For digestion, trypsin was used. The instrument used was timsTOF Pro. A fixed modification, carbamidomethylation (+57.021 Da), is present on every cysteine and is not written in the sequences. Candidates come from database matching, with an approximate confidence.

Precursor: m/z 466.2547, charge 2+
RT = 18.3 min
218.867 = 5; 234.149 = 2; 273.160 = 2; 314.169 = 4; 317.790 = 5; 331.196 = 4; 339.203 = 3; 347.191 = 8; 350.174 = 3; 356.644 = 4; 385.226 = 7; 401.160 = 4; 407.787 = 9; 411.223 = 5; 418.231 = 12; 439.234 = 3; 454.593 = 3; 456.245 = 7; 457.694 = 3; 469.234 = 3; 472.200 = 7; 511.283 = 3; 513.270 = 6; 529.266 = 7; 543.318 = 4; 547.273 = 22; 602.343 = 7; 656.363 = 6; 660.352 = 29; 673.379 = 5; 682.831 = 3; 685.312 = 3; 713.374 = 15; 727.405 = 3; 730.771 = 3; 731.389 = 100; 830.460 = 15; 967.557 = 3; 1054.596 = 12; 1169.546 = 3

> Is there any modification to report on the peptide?
The answer is no.

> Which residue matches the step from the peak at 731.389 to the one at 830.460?
Observed difference: 99.071. Matching residue: valine (V). Residue mass: 99.068.

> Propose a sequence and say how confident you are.
TVALEAAEK
Assignment confidence: 99%

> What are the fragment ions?
347.191 (y3) | 418.231 (y4) | 547.273 (y5) | 660.352 (y6) | 731.389 (y7) | 830.460 (y8) | 656.363 (b7) | 529.266 (y5-H2O) | 713.374 (y7-H2O) | 314.169 (int ALE)

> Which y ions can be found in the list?
y3, y4, y5, y6, y7 and y8.

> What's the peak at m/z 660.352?
Ion: y6. m/z: 660.352. Corresponds to the last 6 residues (LEAAEK), charge 1+.

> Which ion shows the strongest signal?
At m/z 731.389: y7, corresponding to the last 7 residues (ALEAAEK), charge 1+.

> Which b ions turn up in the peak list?
b7.